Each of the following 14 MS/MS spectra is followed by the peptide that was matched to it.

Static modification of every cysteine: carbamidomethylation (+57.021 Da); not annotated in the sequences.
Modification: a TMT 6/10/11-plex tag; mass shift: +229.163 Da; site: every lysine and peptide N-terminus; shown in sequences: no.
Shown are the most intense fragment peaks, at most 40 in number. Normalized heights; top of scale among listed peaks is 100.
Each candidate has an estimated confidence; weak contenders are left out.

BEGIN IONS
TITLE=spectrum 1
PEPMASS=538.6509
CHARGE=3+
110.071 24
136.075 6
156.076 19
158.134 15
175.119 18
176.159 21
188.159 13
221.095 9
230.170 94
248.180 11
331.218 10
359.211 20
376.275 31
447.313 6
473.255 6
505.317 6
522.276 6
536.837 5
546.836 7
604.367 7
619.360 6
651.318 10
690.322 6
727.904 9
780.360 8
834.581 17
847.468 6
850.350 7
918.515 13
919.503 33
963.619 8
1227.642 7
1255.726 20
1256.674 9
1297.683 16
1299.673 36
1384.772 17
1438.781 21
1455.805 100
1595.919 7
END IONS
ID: EYEETKK (confidence 99%)
Precursor neutral mass: 1612.931 Da | Order not shown by the fragments: T5-K6
Peak annotations: immonium Y = 136.075 | cleaved tag = 230.170 | a1+ = 331.218 | b1+ = 359.211 | y1+ = 376.275 | b2+ = 522.276 | y5++ = 546.836 | y6-H2O++ = 619.360 | b3+ = 651.318 | b4+ = 780.360 | y3+ = 834.581 | y4+ = 963.619 | y6+ = 1255.726

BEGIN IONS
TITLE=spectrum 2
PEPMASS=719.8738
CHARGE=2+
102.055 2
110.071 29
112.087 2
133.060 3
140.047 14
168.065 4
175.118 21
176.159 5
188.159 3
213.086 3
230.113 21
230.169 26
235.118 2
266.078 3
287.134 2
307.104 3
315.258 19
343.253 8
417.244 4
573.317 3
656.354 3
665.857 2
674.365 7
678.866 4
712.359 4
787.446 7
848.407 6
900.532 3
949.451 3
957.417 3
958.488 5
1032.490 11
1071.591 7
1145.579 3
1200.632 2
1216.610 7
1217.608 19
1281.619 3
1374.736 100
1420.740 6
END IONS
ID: IM[+15.9949]TSSQELER (confidence 99%)
Protein match: Protein transport protein Sec31A (NEMVEDRAFT_v1g100359, A7S107) | Precursor neutral mass: 1437.733 Da | Order not shown by the fragments: S4-E7, L8-E9
Peak annotations: immonium E = 102.055 | immonium R-NH3 = 112.087 | y1+ = 175.118 | cleaved tag = 230.169 | y2-NH3+ = 287.134 | a1+ = 315.258 | b1+ = 343.253 | y3+ = 417.244 | y7+ = 848.407 | y8+ = 949.451 | y9-CH4SO+ = 1032.490 | b9-CH4SO+ = 1200.632

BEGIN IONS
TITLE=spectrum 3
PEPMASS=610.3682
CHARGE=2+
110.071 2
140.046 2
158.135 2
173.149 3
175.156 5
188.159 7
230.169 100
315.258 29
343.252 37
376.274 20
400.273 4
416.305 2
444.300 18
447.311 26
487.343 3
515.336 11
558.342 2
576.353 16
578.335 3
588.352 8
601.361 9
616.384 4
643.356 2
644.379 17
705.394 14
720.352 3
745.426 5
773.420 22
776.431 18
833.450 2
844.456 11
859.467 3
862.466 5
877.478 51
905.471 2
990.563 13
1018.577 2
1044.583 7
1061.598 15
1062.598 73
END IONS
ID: ITAEEAK (confidence 90%); or LTAEEAK (confidence 5%)
These differ only by I and L, which have the same mass.
Precursor neutral mass: 1218.722 Da | Order not shown by the fragments: none
Peak annotations for the first candidate: cleaved tag = 230.169 | a1+ = 315.258 | b1+ = 343.252 | y1+ = 376.274 | a2+ = 416.305 | b2+ = 444.300 | y2+ = 447.311 | a3+ = 487.343 | b3+ = 515.336 | y3-H2O+ = 558.342 | y3+ = 576.353 | precursor-H2O++ = 601.361 | a4+ = 616.384 | b4+ = 644.379 | y4+ = 705.394 | a5+ = 745.426 | b5+ = 773.420 | y5+ = 776.431 | b6+ = 844.456 | y6-H2O+ = 859.467 | y6+ = 877.478

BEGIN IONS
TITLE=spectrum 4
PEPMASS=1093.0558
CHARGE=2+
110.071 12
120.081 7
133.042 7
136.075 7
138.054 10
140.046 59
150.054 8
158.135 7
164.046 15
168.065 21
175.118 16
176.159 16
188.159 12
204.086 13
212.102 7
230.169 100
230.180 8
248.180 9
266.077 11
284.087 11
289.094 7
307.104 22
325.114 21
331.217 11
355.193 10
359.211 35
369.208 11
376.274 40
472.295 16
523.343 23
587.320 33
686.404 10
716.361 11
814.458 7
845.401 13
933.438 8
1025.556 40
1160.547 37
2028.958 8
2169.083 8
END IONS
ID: EIDEESLDPNQYFK (confidence 99%)
Protein match: Lysine--tRNA ligase (NEMVEDRAFT_v1g228574, A7RR97) | Precursor neutral mass: 2184.097 Da | Order not shown by the fragments: S6-D8, P9-N10
Peak annotations: immonium F = 120.081 | immonium Y = 136.075 | cleaved tag = 230.169 | a1+ = 331.217 | b1+ = 359.211 | y1+ = 376.274 | b2+ = 472.295 | y2+ = 523.343 | b3+ = 587.320 | y3+ = 686.404 | b4+ = 716.361 | y4+ = 814.458 | b5+ = 845.401 | y6+ = 1025.556 | b8+ = 1160.547

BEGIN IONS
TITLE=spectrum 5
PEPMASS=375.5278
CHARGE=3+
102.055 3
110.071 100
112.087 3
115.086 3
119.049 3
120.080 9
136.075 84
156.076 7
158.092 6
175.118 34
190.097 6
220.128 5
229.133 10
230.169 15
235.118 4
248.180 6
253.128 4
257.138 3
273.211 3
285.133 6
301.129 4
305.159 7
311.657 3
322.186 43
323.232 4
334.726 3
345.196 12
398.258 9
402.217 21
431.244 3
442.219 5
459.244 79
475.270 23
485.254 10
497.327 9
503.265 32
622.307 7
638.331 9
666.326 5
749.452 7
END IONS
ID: DGTYHFR (confidence 99%)
Protein match: alanine transaminase (NEMVEDRAFT_v1g236165, A7T0S1) | Precursor neutral mass: 1123.562 Da | Order not shown by the fragments: none
Peak annotations: immonium H = 110.071 | immonium R-NH3 = 112.087 | immonium F = 120.080 | immonium Y = 136.075 | y1-NH3+ = 158.092 | y1+ = 175.118 | cleaved tag = 230.169 | internal HF-CO = 257.138 | internal HF = 285.133 | internal YH = 301.129 | y2-NH3+ = 305.159 | y4++ = 311.657 | y2+ = 322.186 | b1+ = 345.196 | b2+ = 402.217 | y3-NH3+ = 442.219 | y3+ = 459.244 | a3+ = 475.270 | b3-H2O+ = 485.254 | b3+ = 503.265 | y4+ = 622.307 | a4+ = 638.331 | b4+ = 666.326

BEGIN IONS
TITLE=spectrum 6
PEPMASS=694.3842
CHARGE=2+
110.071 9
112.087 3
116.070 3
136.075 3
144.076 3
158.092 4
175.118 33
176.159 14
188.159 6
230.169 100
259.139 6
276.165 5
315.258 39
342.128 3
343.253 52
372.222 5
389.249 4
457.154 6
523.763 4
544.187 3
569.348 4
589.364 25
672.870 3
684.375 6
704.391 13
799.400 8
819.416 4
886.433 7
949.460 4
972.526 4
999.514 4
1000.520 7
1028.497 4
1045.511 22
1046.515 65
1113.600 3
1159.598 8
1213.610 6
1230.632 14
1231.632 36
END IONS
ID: LPEDDSILTR (confidence 99%)
Precursor neutral mass: 1386.754 Da | Order not shown by the fragments: P2-E3
Peak annotations: immonium R-NH3 = 112.087 | y1-NH3+ = 158.092 | y1+ = 175.118 | cleaved tag = 230.169 | y2-NH3+ = 259.139 | y2+ = 276.165 | a1+ = 315.258 | internal PED = 342.128 | b1+ = 343.253 | y3-NH3+ = 372.222 | y3+ = 389.249 | internal PEDD = 457.154 | internal PEDDS = 544.187 | b3+ = 569.348 | y5+ = 589.364 | b4+ = 684.375 | y6+ = 704.391 | b5+ = 799.400 | y7+ = 819.416 | b6+ = 886.433 | b7+ = 999.514 | y9+ = 1045.511

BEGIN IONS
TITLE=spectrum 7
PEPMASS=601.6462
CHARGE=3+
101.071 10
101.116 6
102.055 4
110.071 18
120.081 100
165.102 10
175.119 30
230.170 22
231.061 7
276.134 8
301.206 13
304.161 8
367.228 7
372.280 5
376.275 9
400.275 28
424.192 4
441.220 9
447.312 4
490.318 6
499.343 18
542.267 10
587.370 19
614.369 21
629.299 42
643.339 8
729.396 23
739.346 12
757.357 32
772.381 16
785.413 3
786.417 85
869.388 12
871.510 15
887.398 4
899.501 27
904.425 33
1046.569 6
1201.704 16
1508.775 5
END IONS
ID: AVVDDGLFQSTHER (confidence 99%)
Protein match: DNA polymerase V (NEMVEDRAFT_v1g240401, A7RSJ5) | Precursor neutral mass: 1801.917 Da | Order not shown by the fragments: none
Peak annotations: immonium Q = 101.071 | immonium E = 102.055 | immonium H = 110.071 | immonium F = 120.081 | y1+ = 175.119 | cleaved tag = 230.170 | internal DD = 231.061 | internal FQ = 276.134 | b1+ = 301.206 | y2+ = 304.161 | a2+ = 372.280 | b2+ = 400.275 | y3-NH3+ = 424.192 | y3+ = 441.220 | b3+ = 499.343 | y4+ = 542.267 | b4+ = 614.369 | y5+ = 629.299 | b5+ = 729.396 | y6-H2O+ = 739.346 | y6+ = 757.357 | b6+ = 786.417 | a7+ = 871.510 | y7-NH3+ = 887.398 | b7+ = 899.501 | y7+ = 904.425 | b8+ = 1046.569

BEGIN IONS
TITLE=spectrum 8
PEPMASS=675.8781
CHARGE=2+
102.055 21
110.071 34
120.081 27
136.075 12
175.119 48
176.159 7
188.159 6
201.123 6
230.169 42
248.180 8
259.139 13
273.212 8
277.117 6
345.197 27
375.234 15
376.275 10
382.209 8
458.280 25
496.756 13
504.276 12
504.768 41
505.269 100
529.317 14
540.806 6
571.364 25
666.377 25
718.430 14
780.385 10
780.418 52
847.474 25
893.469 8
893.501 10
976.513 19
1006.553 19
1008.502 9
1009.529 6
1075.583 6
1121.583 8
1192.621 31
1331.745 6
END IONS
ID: DLIFEEVTR (confidence 99%)
Protein match: Cilia- and flagella-associated protein 58 central coiled coil domain-containing protein (NEMVEDRAFT_v1g158054, A7RFV9) | Precursor neutral mass: 1349.742 Da | Order not shown by the fragments: none
Peak annotations: immonium E = 102.055 | immonium F = 120.081 | y1+ = 175.119 | cleaved tag = 230.169 | y2-NH3+ = 259.139 | b1+ = 345.197 | y3+ = 375.234 | b2+ = 458.280 | y4+ = 504.276 | b3+ = 571.364 | b4+ = 718.430 | y6+ = 780.385 | b5+ = 847.474 | y7+ = 893.469 | b6+ = 976.513 | y8+ = 1006.553 | b7+ = 1075.583

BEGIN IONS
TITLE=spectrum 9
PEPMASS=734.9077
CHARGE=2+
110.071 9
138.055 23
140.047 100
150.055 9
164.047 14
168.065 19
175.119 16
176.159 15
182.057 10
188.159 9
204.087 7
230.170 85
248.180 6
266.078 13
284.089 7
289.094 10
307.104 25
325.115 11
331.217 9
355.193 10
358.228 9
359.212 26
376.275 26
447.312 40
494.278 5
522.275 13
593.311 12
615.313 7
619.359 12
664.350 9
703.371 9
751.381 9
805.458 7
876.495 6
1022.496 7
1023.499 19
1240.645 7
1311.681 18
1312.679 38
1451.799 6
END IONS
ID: EYAASVGDAK (confidence 99%)
Protein match: Beta-catenin-like protein 1 (NEMVEDRAFT_v1g186817, A7S818) | Precursor neutral mass: 1467.801 Da | Order not shown by the fragments: G7-D8
Peak annotations: cleaved tag = 230.170 | a1+ = 331.217 | b1+ = 359.212 | y1+ = 376.275 | y2+ = 447.312 | a2+ = 494.278 | b2+ = 522.275 | b3+ = 593.311 | y4+ = 619.359 | b4+ = 664.350 | b5+ = 751.381 | y6+ = 805.458 | y7+ = 876.495 | b8+ = 1022.496

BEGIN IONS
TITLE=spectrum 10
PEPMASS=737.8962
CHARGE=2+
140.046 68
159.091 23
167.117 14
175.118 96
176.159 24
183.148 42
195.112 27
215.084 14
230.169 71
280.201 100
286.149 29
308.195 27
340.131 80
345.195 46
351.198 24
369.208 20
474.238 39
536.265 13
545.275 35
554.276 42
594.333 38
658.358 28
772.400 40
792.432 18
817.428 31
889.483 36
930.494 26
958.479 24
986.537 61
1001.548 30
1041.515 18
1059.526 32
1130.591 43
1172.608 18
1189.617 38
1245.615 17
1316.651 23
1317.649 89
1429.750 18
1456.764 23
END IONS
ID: DEALGGWTIQR (confidence 99%)
Protein match: Lamin (NEMVEDRAFT_v1g170348, A7SGD1) | Precursor neutral mass: 1473.778 Da | Order not shown by the fragments: none
Peak annotations: immonium W = 159.091 | y1+ = 175.118 | cleaved tag = 230.169 | y2-NH3+ = 286.149 | b1+ = 345.195 | b2+ = 474.238 | b3+ = 545.275 | b4+ = 658.358 | b6+ = 772.400 | y7+ = 817.428 | b7+ = 958.479 | y9+ = 1001.548 | b8-H2O+ = 1041.515 | b8+ = 1059.526 | y10+ = 1130.591 | b9+ = 1172.608

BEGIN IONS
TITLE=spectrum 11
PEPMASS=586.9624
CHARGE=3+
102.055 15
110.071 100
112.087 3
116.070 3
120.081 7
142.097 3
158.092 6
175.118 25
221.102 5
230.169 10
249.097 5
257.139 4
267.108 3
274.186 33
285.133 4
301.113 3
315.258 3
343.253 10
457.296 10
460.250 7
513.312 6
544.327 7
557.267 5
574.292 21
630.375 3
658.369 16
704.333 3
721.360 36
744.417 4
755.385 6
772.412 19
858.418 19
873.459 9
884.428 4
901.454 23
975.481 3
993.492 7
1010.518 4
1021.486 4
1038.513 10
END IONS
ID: LNSNNEHFNGEVR (confidence 99%)
Protein match: Uncharacterized protein (NEMVEDRAFT_v1g203643, A7RXK8) | Precursor neutral mass: 1757.865 Da | Order not shown by the fragments: G10-E11
Peak annotations: immonium E = 102.055 | immonium H = 110.071 | immonium R-NH3 = 112.087 | immonium F = 120.081 | y1-NH3+ = 158.092 | y1+ = 175.118 | cleaved tag = 230.169 | internal EH-H2O = 249.097 | internal HF-CO = 257.139 | internal EH = 267.108 | y2+ = 274.186 | internal HF = 285.133 | internal NGE = 301.113 | a1+ = 315.258 | b1+ = 343.253 | b2+ = 457.296 | y4+ = 460.250 | b3+ = 544.327 | y5-NH3+ = 557.267 | y5+ = 574.292 | a4+ = 630.375 | b4+ = 658.369 | y6-NH3+ = 704.333 | y6+ = 721.360 | a5+ = 744.417 | b5-NH3+ = 755.385 | b5+ = 772.412 | y7+ = 858.418 | a6+ = 873.459 | b6-NH3+ = 884.428 | b6+ = 901.454 | a7+ = 1010.518 | b7-NH3+ = 1021.486 | b7+ = 1038.513

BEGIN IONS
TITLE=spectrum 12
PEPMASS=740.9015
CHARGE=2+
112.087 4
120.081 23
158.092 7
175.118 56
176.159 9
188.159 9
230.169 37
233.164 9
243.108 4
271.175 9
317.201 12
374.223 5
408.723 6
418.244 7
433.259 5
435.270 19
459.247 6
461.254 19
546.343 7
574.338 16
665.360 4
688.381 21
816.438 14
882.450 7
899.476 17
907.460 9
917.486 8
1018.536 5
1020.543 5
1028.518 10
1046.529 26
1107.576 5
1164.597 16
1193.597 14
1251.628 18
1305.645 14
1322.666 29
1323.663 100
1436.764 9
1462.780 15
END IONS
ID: SGSINQTEFIR (confidence 99%)
Precursor neutral mass: 1479.788 Da | Order not shown by the fragments: none
Peak annotations: immonium R-NH3 = 112.087 | immonium F = 120.081 | y1-NH3+ = 158.092 | y1+ = 175.118 | cleaved tag = 230.169 | internal NQ = 243.108 | y2-NH3+ = 271.175 | b1+ = 317.201 | b2+ = 374.223 | y3-NH3+ = 418.244 | a3+ = 433.259 | y3+ = 435.270 | b3+ = 461.254 | a4+ = 546.343 | b4+ = 574.338 | y5+ = 665.360 | b5+ = 688.381 | b6+ = 816.438 | b7-H2O+ = 899.476 | y7+ = 907.460 | b7+ = 917.486 | a8+ = 1018.536 | y8+ = 1020.543 | b8-H2O+ = 1028.518 | b8+ = 1046.529 | y9+ = 1107.576 | y10+ = 1164.597 | b9+ = 1193.597

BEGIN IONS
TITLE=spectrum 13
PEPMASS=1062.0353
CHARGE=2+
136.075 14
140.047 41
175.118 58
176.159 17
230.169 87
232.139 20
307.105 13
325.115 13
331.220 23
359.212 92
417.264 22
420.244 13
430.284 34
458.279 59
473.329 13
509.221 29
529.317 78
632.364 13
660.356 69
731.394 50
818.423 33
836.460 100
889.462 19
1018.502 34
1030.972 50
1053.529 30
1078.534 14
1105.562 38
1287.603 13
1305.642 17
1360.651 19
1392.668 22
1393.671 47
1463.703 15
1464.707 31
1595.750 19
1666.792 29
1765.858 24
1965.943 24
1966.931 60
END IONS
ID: EVAMASAEGPDGSVYVVGR (confidence 99%)
Protein match: SCP domain-containing protein (NEMVEDRAFT_v1g214210, A7SLP0) | Precursor neutral mass: 2122.056 Da | Order not shown by the fragments: G9-D11, G12-V17
Peak annotations: immonium Y = 136.075 | y1+ = 175.118 | cleaved tag = 230.169 | y2+ = 232.139 | a1+ = 331.220 | b1+ = 359.212 | b2+ = 458.279 | b3+ = 529.317 | a4+ = 632.364 | b4+ = 660.356 | b5+ = 731.394 | b6+ = 818.423 | y8+ = 836.460 | b7+ = 889.462 | b8+ = 1018.502 | y11+ = 1105.562 | b11+ = 1287.603 | y13+ = 1305.642 | y14+ = 1392.668 | y15+ = 1463.703

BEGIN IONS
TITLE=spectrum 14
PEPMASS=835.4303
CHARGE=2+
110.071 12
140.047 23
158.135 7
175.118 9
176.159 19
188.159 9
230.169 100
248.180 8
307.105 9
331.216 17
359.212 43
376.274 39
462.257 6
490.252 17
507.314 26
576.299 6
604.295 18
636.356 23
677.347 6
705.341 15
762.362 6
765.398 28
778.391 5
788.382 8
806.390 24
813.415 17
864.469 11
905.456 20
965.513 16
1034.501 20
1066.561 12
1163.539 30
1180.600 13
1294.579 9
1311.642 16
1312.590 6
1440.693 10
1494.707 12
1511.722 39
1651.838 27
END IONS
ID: EMNTTVEEMK (confidence 99%)
Protein match: AAA+ ATPase domain-containing protein (NEMVEDRAFT_v1g245829, A7SK91) | Precursor neutral mass: 1668.846 Da | Order not shown by the fragments: none
Peak annotations: cleaved tag = 230.169 | a1+ = 331.216 | b1+ = 359.212 | y1+ = 376.274 | a2+ = 462.257 | b2+ = 490.252 | y2+ = 507.314 | a3+ = 576.299 | b3+ = 604.295 | y3+ = 636.356 | a4+ = 677.347 | b4+ = 705.341 | y4+ = 765.398 | a5+ = 778.391 | b5-H2O+ = 788.382 | b5+ = 806.390 | y5+ = 864.469 | b6+ = 905.456 | y6+ = 965.513 | b7+ = 1034.501 | y7+ = 1066.561 | b8+ = 1163.539 | y8+ = 1180.600 | b9+ = 1294.579 | y9+ = 1311.642

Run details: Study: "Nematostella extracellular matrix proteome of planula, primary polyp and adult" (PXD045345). The sample was sourced from Nematostella vectensis. The proteins had been digested by trypsin. MS/MS acquired on Q Exactive.